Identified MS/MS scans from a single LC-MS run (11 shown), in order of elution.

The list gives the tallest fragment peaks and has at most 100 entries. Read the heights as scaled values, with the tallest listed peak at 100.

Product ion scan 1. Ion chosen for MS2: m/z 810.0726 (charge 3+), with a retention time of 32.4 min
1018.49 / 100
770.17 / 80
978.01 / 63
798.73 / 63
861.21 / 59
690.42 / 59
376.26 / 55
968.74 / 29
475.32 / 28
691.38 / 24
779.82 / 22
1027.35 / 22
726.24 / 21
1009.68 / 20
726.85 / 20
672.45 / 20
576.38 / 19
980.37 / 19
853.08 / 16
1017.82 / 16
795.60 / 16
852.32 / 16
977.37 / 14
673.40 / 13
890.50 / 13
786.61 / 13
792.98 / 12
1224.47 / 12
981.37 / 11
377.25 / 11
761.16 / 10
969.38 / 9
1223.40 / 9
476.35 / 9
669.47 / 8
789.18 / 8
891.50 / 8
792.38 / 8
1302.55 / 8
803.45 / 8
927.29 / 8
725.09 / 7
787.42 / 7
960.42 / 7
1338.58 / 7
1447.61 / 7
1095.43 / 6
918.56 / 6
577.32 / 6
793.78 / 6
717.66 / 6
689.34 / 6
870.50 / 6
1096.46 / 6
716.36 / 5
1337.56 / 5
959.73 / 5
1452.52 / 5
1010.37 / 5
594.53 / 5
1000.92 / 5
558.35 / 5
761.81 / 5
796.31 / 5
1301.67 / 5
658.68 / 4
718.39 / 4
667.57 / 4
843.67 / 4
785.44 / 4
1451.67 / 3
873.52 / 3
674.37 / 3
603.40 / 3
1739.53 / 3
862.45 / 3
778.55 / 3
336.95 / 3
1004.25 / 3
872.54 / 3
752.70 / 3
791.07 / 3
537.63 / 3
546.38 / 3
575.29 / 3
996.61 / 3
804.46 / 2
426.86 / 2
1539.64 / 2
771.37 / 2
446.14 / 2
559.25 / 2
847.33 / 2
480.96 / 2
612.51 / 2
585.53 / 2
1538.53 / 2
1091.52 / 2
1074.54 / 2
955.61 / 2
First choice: (tmt)-SEENYQDQNNSSINTVK(tmt)
How sure: 0.99
Peak labels:
* 770.17 = b11^2
* 690.42 = y4
* 376.26 = y1
* 475.32 = y2
* 691.38 = y4 iso1
* 1027.35 = b16^2
* 726.24 = b10^2
* 672.45 = y4-18
* 576.38 = y3
* 980.37 = b6
* 852.32 = b5
* 977.37 = b15^2
* 890.50 = y6
* 981.37 = b6 iso1
* 377.25 = y1 iso1
* 1223.40 = b8
* 476.35 = y2 iso1
* 669.47 = b9^2
* 789.18 = y12^2
* 891.50 = y6 iso1
* 803.45 = y5
* 725.09 = y11^2
* 1095.43 = b7
* 577.32 = y3 iso1
* 689.34 = b4
* 1096.46 = b7 iso1
* 1337.56 = b9
* 558.35 = y3-18
* 667.57 = y10^2
* 785.44 = y5-18
* 1451.67 = b10
* 873.52 = y6-17
* 872.54 = y6-18
* 546.38 = y8^2
* 575.29 = b3
* 1539.64 = b11 iso1
* 446.14 = b2
* 559.25 = y3-18 iso1
* 1538.53 = b11
* 1091.52 = y8
* 1074.54 = y8-17

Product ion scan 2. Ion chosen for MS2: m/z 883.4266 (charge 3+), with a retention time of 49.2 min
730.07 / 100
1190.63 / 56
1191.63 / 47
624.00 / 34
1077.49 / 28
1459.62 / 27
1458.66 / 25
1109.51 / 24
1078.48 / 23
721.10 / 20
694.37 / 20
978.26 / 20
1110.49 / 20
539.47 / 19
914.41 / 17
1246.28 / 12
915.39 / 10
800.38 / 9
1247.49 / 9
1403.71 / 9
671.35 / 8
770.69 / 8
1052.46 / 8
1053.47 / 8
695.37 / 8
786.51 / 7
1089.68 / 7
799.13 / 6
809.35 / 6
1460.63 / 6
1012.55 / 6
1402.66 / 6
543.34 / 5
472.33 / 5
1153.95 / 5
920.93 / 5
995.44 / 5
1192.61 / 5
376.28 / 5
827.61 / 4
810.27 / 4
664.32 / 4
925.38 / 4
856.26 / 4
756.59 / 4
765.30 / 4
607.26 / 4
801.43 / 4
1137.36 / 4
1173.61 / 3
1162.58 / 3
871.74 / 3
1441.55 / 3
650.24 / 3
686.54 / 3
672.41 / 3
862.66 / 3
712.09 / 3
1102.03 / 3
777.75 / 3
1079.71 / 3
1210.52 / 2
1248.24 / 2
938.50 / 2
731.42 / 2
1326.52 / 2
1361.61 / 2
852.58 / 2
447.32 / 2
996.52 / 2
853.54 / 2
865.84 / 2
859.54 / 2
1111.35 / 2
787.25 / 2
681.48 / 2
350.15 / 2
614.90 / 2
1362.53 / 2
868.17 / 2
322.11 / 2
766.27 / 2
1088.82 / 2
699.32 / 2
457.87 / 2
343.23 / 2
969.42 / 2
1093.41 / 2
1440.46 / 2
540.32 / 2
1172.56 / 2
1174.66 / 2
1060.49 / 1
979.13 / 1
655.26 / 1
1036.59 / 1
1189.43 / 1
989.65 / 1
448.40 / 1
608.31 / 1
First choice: (tmt)-IEAQENYIPDHGGGEDSC(cam)AK(tmt)
How sure: 0.99
Peak labels:
* 730.07 = y12^2
* 1190.63 = b8
* 1191.63 = b8 iso1
* 624.00 = y10^2
* 1077.49 = b7
* 1459.62 = y12 iso1
* 1458.66 = y12
* 1109.51 = y9
* 1078.48 = b7 iso1
* 694.37 = y4
* 978.26 = b16^2
* 1110.49 = y9 iso1
* 539.47 = b7^2
* 914.41 = b6
* 915.39 = b6 iso1
* 800.38 = b5
* 671.35 = b4
* 770.69 = b11^2
* 1052.46 = y8
* 695.37 = y4 iso1
* 786.51 = y13^2
* 809.35 = y5
* 1402.66 = b10
* 543.34 = b3
* 472.33 = b2
* 995.44 = y7
* 376.28 = y1
* 827.61 = b13^2
* 810.27 = y5 iso1
* 607.26 = y3
* 801.43 = b5 iso1
* 1173.61 = b8-17
* 1162.58 = a8
* 1441.55 = y12-17
* 672.41 = b4 iso1
* 938.50 = y6
* 1361.61 = y11
* 447.32 = y2
* 996.52 = y7 iso1
* 1362.53 = y11 iso1
* 343.23 = b1
* 1174.66 = b8-17 iso1
* 608.31 = y3 iso1

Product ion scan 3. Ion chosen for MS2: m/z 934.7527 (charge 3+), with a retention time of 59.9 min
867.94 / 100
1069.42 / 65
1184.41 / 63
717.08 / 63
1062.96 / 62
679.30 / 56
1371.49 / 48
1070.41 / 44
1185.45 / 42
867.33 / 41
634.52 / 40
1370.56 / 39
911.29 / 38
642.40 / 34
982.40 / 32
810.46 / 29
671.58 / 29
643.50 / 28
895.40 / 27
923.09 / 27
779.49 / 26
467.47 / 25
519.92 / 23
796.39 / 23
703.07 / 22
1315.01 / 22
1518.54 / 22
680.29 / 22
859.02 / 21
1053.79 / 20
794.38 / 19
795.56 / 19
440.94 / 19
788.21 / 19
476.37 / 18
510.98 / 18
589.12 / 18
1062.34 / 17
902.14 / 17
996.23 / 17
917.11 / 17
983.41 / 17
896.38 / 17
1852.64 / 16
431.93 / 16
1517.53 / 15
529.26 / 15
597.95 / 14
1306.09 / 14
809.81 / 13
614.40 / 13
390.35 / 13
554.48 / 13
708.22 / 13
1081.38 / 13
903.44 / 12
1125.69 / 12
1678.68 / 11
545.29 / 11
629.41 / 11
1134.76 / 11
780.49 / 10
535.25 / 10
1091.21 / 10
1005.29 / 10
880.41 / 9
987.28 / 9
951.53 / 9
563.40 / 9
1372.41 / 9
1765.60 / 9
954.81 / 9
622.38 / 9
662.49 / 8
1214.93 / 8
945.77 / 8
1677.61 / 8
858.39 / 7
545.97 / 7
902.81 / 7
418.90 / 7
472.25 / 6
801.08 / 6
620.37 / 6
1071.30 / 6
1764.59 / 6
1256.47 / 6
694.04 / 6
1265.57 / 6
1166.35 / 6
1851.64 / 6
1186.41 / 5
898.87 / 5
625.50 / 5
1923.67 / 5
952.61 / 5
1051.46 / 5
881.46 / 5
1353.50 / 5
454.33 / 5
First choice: (tmt)-NGAGLHTASSC(cam)FWDSSTDGSC(cam)TVR
How sure: 0.99
Peak labels:
* 1069.42 = y10
* 1184.41 = y11
* 717.08 = b12^2
* 1062.96 = b18^2
* 679.30 = y6
* 1070.41 = y10 iso1
* 1185.45 = y11 iso1
* 867.33 = b14^2
* 1370.56 = y12
* 911.29 = b15^2
* 642.40 = b5
* 982.40 = y9
* 895.40 = y8
* 779.49 = b6
* 519.92 = b9^2
* 1315.01 = b23^2
* 680.29 = y6 iso1
* 794.38 = y7
* 440.94 = b7^2
* 476.37 = b8^2
* 902.14 = b15-18^2
* 983.41 = y9 iso1
* 896.38 = y8 iso1
* 1517.53 = y13
* 529.26 = b4
* 809.81 = b13^2
* 614.40 = a5
* 390.35 = b6^2
* 1125.69 = b10 or b20-18^2
* 1134.76 = b20^2
* 780.49 = b6 iso1
* 535.25 = y4
* 1091.21 = b19^2
* 1005.29 = b17^2
* 880.41 = b7
* 951.53 = b8
* 563.40 = b10^2
* 954.81 = b16^2
* 622.38 = y5
* 1214.93 = b21^2
* 1677.61 = y14
* 858.39 = b14-18^2
* 472.25 = b3
* 1764.59 = y15
* 1851.64 = y16
* 952.61 = b8 iso1
* 1051.46 = y10-18
* 881.46 = b7 iso1
* 1353.50 = y12-17
* 454.33 = b3-18

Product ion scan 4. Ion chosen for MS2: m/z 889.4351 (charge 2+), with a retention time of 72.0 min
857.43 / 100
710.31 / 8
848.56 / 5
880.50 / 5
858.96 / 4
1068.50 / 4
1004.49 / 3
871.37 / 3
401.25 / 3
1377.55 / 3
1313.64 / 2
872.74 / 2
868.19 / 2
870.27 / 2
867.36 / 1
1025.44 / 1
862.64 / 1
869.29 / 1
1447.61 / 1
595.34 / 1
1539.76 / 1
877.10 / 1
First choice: (tmt)-TTYDQM(ox)YNDLLR
How sure: 0.90
Peak labels:
* 710.31 = b4
* 880.50 = prec-18^2
* 1068.50 = y8
* 401.25 = y3
* 1377.55 = b9
* 1447.61 = y11
* 595.34 = b3

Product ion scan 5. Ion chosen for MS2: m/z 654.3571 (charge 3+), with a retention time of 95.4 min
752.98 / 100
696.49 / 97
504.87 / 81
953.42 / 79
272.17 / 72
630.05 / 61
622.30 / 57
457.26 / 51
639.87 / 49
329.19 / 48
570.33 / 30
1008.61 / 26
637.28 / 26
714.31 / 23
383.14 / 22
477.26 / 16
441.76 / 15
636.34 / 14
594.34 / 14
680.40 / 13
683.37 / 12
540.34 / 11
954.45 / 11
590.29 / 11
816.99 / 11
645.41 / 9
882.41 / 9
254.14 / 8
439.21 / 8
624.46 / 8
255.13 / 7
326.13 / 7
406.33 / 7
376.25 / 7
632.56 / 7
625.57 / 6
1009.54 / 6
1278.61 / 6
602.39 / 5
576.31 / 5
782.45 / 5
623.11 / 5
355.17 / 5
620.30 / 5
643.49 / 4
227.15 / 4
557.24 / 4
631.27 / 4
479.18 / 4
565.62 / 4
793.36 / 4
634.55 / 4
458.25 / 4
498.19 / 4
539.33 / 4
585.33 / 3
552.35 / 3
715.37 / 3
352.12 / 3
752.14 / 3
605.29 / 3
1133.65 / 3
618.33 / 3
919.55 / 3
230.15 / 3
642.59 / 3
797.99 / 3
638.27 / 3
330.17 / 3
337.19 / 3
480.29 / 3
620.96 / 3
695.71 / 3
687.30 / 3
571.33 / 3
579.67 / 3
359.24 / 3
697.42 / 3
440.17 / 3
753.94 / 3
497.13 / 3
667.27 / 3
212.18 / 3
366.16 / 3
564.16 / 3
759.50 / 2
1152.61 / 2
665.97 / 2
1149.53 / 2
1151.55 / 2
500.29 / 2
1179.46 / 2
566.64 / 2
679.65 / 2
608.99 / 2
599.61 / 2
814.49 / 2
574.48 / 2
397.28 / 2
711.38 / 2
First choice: (tmt)-EPEEPAAPEVLLQPGR
How sure: 0.98
Peak labels:
* 752.98 = b12^2
* 696.49 = b11^2
* 504.87 = y9^2
* 953.42 = b7
* 457.26 = y4
* 639.87 = b10^2
* 329.19 = y3
* 570.33 = y5
* 1008.61 = y9
* 714.31 = b4
* 477.26 = b7^2
* 441.76 = b6^2
* 683.37 = y6
* 540.34 = y10^2
* 954.45 = b7 iso1
* 590.29 = b9^2
* 816.99 = b13^2
* 882.41 = b6
* 624.46 = y12^2
* 1009.54 = y9 iso1
* 1278.61 = b10
* 782.45 = y7
* 458.25 = y4 iso1
* 585.33 = b3
* 552.35 = y5-18
* 715.37 = b4 iso1
* 571.33 = y5 iso1
* 359.24 = b1

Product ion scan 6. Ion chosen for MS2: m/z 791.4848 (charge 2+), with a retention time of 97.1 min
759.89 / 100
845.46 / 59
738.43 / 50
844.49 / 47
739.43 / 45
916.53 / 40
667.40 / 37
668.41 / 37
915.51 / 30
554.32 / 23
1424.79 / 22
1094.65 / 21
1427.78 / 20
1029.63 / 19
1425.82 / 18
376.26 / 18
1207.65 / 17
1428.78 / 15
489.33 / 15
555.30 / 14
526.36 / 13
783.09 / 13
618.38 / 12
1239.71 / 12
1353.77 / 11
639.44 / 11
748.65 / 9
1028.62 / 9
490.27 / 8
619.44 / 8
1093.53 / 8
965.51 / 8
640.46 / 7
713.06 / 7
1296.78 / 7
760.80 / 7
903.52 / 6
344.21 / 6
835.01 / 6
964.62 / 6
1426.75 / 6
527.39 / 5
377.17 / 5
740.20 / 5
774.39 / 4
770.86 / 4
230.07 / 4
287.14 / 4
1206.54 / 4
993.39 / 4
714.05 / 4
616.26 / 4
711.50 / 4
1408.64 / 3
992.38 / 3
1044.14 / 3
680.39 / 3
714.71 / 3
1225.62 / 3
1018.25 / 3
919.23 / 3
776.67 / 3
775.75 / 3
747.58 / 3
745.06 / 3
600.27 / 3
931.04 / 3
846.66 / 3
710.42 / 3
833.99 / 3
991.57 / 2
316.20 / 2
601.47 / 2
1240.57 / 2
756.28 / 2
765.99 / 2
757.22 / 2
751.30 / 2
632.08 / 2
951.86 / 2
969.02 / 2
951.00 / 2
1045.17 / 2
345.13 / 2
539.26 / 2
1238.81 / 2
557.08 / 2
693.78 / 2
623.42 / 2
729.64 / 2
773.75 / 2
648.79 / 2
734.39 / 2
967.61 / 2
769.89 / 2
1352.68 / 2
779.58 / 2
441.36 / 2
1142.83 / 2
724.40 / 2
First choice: (tmt)-GGPILAPEEIK(tmt)
How sure: 0.99
Peak labels:
* 738.43 = b6
* 844.49 = y5
* 667.40 = b5
* 915.51 = y6
* 554.32 = b4
* 376.26 = y1
* 489.33 = y2
* 526.36 = a4
* 618.38 = y3
* 639.44 = a5 or y10-18^2
* 1028.62 = y7
* 1093.53 = b9
* 344.21 = b2
* 964.62 = b8
* 377.17 = y1 iso1
* 287.14 = b1
* 600.27 = y3-18
* 710.42 = a6
* 316.20 = a2
* 1238.81 = y9

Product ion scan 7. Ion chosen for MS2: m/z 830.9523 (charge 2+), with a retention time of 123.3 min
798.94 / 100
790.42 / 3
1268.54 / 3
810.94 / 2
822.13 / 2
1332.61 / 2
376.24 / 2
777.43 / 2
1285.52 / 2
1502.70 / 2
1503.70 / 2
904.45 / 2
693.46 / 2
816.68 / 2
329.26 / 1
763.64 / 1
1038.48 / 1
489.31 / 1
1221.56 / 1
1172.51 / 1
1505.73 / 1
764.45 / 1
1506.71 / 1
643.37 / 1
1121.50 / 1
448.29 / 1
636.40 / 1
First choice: (tmt)-VFM(ox)NC(cam)AGFLK(tmt)
How sure: 0.90
Peak labels:
* 1268.54 = b9-17
* 822.13 = prec-18^2
* 1332.61 = y9
* 376.24 = y1
* 693.46 = y4
* 489.31 = y2
* 1172.51 = b8
* 448.29 = a2
* 636.40 = y3

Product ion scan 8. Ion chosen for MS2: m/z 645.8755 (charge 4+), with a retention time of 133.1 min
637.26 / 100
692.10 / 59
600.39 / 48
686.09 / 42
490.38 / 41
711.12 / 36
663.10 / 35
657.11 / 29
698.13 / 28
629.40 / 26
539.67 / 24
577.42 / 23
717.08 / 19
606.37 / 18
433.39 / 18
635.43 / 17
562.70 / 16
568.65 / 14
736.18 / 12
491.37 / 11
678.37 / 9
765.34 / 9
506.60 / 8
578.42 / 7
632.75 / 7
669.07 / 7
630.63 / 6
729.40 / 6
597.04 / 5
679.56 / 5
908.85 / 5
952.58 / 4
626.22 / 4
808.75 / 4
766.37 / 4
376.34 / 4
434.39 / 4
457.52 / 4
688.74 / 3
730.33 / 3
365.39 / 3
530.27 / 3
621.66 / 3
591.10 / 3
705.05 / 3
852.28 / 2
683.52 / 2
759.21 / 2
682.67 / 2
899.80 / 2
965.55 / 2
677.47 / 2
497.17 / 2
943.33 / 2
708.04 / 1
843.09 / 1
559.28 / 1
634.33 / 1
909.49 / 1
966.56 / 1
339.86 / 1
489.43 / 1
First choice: (tmt)-K(tmt)QELFHQFVSLSTSGGK(tmt)
How sure: 0.99
Peak labels:
* 490.38 = y3
* 698.13 = b14^3
* 539.67 = b9^3
* 577.42 = y4
* 717.08 = b15^3
* 606.37 = y10^2 or b11^3
* 433.39 = y2
* 635.43 = b12^3
* 568.65 = b10^3
* 736.18 = b16^3
* 491.37 = y3 iso1
* 678.37 = y5
* 765.34 = y6
* 578.42 = y4 iso1
* 679.56 = y5 iso1
* 808.75 = b9^2
* 766.37 = y6 iso1
* 376.34 = y1
* 434.39 = y2 iso1
* 852.28 = b10^2
* 759.21 = b8^2
* 965.55 = y8
* 966.56 = y8 iso1

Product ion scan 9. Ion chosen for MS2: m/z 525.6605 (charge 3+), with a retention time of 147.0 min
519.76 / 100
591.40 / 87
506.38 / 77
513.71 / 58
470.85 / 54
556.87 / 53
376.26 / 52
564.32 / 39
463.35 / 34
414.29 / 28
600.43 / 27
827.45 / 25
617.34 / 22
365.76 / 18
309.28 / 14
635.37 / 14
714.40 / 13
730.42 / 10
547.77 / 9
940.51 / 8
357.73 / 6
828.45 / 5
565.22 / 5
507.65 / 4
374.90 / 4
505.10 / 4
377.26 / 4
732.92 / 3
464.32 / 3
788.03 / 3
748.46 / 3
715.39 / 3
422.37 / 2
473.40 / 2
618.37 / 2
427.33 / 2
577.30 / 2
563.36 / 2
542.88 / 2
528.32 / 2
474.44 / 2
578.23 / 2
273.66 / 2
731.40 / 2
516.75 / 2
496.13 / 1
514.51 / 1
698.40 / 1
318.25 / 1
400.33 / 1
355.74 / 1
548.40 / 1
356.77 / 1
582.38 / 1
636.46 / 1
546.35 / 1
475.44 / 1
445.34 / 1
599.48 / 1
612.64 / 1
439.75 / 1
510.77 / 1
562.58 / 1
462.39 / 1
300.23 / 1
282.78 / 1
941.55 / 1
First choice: (tmt)-QVAWILATSK(tmt)
How sure: 0.99
Peak labels:
* 519.76 = prec-18^3
* 591.40 = b9-18^2
* 506.38 = b7^2
* 470.85 = b6^2
* 556.87 = b8^2
* 376.26 = y1
* 564.32 = y3
* 463.35 = y2
* 414.29 = b5^2
* 600.43 = b9^2 or y9-18^2
* 827.45 = b5
* 617.34 = y4-18
* 365.76 = y5-18^2
* 635.37 = y4
* 714.40 = b4
* 730.42 = y5-18
* 547.77 = b8-18^2
* 940.51 = b6
* 828.45 = b5 iso1
* 565.22 = y3 iso1
* 374.90 = y5^2
* 377.26 = y1 iso1
* 464.32 = y2 iso1
* 748.46 = y5
* 715.39 = b4 iso1
* 422.37 = y6-18^2
* 731.40 = y5-18 iso1
* 636.46 = y4 iso1
* 941.55 = b6 iso1

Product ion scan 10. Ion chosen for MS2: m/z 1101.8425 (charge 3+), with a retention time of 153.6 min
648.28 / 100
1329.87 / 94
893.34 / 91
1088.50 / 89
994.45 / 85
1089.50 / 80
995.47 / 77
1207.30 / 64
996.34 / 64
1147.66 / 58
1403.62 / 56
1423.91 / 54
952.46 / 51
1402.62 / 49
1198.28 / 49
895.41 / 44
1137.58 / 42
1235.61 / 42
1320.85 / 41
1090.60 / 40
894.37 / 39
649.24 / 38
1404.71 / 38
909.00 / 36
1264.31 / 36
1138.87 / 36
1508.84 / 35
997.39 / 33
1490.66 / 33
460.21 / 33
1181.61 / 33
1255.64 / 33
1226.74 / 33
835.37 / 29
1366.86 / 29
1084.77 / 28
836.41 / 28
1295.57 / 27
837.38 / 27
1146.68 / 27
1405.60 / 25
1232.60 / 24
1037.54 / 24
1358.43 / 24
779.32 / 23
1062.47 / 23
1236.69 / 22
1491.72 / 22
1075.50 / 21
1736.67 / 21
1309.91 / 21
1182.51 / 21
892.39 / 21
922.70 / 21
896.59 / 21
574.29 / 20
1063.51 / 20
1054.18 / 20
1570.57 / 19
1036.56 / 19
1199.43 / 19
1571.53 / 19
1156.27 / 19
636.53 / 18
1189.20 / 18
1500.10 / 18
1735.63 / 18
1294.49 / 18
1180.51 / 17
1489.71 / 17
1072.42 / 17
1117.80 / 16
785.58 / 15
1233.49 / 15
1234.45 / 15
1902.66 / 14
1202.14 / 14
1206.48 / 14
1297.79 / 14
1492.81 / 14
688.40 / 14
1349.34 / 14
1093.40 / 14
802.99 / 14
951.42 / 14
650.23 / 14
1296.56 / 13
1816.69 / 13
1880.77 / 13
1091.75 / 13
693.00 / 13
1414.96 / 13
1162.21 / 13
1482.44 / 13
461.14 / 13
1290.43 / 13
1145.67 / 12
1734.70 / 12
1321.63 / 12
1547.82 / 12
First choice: (tmt)-IGSSNM(ox)GPVGSGISGGMGSMNSVTGGMGMGLDR
How sure: 0.99
Peak labels:
* 648.28 = y6
* 893.34 = y9
* 1088.50 = b9
* 994.45 = y10
* 1402.62 = b13
* 894.37 = y9 iso1
* 649.24 = y6 iso1
* 460.21 = y4
* 835.37 = b6
* 1146.68 = b23-18^2
* 1232.60 = b11
* 779.32 = y7
* 1062.47 = b21^2
* 1075.50 = y11-18
* 892.39 = b7
* 574.29 = b4
* 1036.56 = y22^2
* 1294.49 = y13
* 1180.51 = y12
* 1489.71 = b14
* 785.58 = y16^2
* 1233.49 = b11 iso1
* 1206.48 = y26^2 or b24^2
* 688.40 = b5
* 1093.40 = y11
* 951.42 = y20^2
* 461.14 = y4 iso1
* 1145.67 = b10
* 1734.70 = b17

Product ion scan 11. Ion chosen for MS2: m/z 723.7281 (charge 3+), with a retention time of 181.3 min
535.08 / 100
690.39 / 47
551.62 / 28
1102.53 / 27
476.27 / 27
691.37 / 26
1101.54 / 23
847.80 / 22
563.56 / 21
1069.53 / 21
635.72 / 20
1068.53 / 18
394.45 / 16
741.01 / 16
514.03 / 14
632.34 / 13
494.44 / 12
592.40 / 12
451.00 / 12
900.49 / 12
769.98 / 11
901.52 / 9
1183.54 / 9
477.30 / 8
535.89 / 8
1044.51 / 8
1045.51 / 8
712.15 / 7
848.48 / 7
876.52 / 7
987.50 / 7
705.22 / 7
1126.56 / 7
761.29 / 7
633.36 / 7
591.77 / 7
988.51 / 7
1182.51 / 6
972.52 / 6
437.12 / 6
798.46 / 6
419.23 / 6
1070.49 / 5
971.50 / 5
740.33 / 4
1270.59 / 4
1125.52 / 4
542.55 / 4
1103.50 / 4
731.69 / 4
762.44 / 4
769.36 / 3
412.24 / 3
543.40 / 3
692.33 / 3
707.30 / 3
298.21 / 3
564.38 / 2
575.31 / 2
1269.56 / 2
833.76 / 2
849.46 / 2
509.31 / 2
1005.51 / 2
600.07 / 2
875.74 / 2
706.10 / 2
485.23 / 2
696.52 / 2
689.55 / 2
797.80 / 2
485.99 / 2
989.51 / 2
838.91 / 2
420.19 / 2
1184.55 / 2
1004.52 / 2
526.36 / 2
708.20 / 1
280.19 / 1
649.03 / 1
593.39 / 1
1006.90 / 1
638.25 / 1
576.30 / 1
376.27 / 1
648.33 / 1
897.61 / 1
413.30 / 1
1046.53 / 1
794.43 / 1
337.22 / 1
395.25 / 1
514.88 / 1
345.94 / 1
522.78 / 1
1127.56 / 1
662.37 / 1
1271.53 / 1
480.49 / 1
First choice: (tmt)-AQGGFPLSGGPPLEGVGPFR
How sure: 0.99
Peak labels:
* 535.08 = y10^2
* 690.39 = b5
* 551.62 = b10^2
* 476.27 = y4
* 691.37 = b5 iso1
* 1101.54 = b10
* 847.80 = b16^2
* 563.56 = y11^2
* 635.72 = y13^2
* 1068.53 = y10
* 394.45 = b6^2
* 632.34 = y6
* 494.44 = b8^2
* 900.49 = b7
* 477.30 = y4 iso1
* 1044.51 = b9
* 987.50 = b8
* 761.29 = y7
* 633.36 = y6 iso1
* 591.77 = y12^2
* 419.23 = y3
* 971.50 = y9
* 740.33 = y15^2
* 1125.52 = y11
* 762.44 = y7 iso1
* 412.24 = b2-17
* 575.31 = y5
* 1269.56 = y13
* 420.19 = y3 iso1

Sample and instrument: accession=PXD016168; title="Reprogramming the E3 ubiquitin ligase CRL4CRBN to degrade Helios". The sample was prepared from Homo sapiens. Conditions of this sample: run type: fraction series; strain: Jurkat; material: cells; health: T-cell acute lymphoblastic leukemia cell line; time: 4 hours; tmt channels: vehicle (DMSO) x3, ALV1 1 µM, ALV2 1 µM; fraction: 6. Cleavage enzyme: trypsin. Spectra from Orbitrap Fusion Lumos, fragmentation method CID. Fragments were measured at unit resolution, so match them within 0.5 m/z.